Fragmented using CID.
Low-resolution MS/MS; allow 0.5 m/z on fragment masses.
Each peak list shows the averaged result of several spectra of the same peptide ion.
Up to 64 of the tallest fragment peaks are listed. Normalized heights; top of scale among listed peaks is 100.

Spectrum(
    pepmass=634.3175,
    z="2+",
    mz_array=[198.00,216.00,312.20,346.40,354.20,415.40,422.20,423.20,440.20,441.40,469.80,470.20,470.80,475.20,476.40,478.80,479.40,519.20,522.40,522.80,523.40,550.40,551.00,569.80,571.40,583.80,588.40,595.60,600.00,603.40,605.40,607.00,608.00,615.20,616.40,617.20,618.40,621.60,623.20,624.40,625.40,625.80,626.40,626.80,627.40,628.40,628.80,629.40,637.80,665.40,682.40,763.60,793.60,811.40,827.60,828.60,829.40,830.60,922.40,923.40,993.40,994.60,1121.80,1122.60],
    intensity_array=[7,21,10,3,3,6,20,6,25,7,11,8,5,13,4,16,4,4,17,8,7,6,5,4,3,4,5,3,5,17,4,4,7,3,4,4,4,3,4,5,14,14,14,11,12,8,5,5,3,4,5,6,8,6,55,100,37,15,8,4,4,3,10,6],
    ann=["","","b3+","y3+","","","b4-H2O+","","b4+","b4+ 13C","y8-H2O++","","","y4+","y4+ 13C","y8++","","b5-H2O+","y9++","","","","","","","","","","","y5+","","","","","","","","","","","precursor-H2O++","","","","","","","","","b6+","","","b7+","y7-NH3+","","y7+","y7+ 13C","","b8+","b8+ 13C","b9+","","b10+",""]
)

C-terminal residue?
K (lysine).

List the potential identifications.
Q[Gln->pyro-Glu]LSQPQQEAQK (99%)

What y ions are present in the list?
y3, y4, y5, y7, y8 and y9.

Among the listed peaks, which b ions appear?
b3, b4, b6, b7, b8, b9 and b10.

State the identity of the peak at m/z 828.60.
The peak at m/z 828.60 belongs to y7+, i.e. the last 7 residues (PQQEAQK), charge 1+.